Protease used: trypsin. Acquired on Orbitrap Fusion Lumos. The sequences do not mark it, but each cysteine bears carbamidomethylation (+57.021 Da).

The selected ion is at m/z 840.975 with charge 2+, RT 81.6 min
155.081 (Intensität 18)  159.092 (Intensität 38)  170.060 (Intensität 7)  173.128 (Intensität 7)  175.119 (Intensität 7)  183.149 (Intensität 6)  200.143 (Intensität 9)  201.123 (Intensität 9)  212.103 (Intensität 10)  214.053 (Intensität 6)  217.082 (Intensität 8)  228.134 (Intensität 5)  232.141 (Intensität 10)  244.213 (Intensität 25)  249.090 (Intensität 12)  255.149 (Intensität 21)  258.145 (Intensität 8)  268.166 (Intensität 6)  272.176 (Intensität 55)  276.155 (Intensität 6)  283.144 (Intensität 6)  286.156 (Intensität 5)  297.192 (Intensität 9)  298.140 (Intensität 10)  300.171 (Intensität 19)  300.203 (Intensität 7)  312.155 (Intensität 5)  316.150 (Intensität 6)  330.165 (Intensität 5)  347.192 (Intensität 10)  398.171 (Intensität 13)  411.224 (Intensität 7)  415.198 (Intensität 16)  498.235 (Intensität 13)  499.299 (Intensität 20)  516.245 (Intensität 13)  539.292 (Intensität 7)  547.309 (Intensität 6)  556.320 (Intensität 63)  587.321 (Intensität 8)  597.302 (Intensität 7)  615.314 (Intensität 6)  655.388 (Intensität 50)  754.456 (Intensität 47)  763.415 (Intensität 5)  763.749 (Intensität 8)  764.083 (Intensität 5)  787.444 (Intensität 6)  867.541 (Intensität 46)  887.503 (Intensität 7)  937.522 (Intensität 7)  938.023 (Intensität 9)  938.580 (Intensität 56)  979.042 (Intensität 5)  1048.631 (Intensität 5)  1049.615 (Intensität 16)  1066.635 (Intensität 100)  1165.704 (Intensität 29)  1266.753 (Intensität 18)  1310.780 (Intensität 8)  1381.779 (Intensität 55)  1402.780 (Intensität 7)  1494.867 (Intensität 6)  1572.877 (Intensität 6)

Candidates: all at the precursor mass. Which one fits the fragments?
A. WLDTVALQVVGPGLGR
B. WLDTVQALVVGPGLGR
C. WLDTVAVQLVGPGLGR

B fits best.

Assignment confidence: very strong, 99%
Matched peaks:
1066.64 → y11
556.32 → y6
938.58 → y10
1381.78 → y14
272.18 → a2
655.39 → y7
754.46 → y8
867.54 → y9
159.09 → immonium W
1165.70 → y12
499.30 → y5
300.17 → b2
1266.75 → y13
155.08 → int GP
415.20 → b3
1049.62 → y11-NH3
498.24 → b4-H2O
516.25 → b4
298.14 → int DTV-H2O
232.14 → y2
212.10 → int GPG
201.12 → int TV
217.08 → int DT
587.32 → a5
175.12 → y1
597.30 → b5-H2O
173.13 → int TV-CO
539.29 → y6-NH3
1494.87 → y15
268.17 → int PGL
316.15 → int DTV
615.31 → b5
312.16 → int LDT-H2O
228.13 → int VQ
330.17 → int LDT